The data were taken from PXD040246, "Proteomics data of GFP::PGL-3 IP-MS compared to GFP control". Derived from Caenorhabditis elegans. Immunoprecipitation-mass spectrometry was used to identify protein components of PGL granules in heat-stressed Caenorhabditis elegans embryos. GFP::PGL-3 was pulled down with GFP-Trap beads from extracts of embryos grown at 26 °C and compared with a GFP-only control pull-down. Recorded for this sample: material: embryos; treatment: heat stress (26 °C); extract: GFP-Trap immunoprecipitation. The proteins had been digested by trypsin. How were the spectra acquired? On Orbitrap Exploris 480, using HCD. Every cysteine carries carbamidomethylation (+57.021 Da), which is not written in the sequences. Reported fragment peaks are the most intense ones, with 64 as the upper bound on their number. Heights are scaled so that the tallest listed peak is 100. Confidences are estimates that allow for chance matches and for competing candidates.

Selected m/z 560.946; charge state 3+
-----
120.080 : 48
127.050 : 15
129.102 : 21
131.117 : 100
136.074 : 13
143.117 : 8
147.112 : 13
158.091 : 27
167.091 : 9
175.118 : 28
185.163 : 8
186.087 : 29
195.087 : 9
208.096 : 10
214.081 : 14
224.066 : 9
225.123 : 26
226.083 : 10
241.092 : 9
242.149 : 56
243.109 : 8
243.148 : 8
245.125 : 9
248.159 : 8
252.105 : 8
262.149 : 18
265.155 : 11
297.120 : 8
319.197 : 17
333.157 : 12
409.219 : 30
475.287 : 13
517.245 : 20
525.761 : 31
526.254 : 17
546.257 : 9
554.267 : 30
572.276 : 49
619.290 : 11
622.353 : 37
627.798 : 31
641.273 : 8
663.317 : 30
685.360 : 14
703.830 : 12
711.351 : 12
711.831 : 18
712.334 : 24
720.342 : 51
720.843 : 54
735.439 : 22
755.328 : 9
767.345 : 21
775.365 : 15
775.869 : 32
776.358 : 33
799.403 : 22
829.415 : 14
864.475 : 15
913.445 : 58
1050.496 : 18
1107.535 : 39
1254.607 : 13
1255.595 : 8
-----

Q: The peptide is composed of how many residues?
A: 14 residues long.

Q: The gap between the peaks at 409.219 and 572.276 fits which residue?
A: The gap amounts to 163.057; the matching residue is tyrosine (Y) at residue mass 163.063.

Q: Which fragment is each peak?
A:
y7	913.445
b2	242.149
y12(2+) isotope	720.843
y12(2+)	720.342
y4	572.276
Imm-F	120.080
y9	1107.535
y13-NH3(2+)	775.869
y10(2+)	627.798
y8(2+)	525.761
y3	409.219
y11(2+)	663.317
y9(2+)	554.267
NA internal	186.087
y1	175.118
y1-NH3	158.091
b2-NH3	225.123
y12-NH3(2+) isotope	712.334
y6	799.403
y8-NH3(2+)	517.245
y12-NH3(2+)	711.831
y2	262.149
y8	1050.496
y13-H2O(2+)	775.365
y5	685.360
y10	1254.607
Imm-Y	136.074
y10-NH3(2+)	619.290
GH-CO internal	167.091
y2-NH3	245.125
GH internal	195.087
QN internal	243.109
b11-NH3	1255.595

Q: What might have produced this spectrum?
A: LQNAFGHNNIYFSR 99%

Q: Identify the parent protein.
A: Conserved plasma membrane protein (CELE_F53B3.5, Q20713), residues 55 to 68.